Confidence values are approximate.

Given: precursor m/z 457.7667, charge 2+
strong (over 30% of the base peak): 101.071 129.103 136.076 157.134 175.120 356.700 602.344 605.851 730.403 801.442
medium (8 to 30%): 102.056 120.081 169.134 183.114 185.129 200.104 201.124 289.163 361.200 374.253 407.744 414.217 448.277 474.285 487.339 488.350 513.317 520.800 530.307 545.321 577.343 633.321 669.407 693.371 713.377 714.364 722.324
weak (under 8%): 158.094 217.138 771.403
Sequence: IAQGALWR [0.99]
Formula: C42H67N13O10 | Calculated mass: 913.5134 Da | Precursor error: +6.0 ppm | Backbone bonds with an ion: 7 of 7 | From protein: Carbamoyltransferase (hypF, Q726N9) | Species: Nitratidesulfovibrio vulgaris
What each peak is:
mz,ion
101.071,Q immonium
157.134,a(2)
158.094,y(1)-NH3
175.120,y(1)
185.129,b(2)
200.104,internal AQ
361.200,y(2)
474.285,y(3)
545.321,y(4)
602.344,y(5)
713.377,y(6)-NH3
730.403,y(6)
801.442,y(7)

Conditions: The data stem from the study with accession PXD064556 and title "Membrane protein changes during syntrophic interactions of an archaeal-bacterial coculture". Species listed for the study: Nitratidesulfovibrio vulgaris str. Hildenborough and Methanococcus maripaludis S2. Sample details: material: whole cells; medium: CCMA medium, anaerobic, 37 °C; time: stationary phase. Proteolysis was carried out with trypsin. Acquired on Orbitrap Exploris 480 with HCD.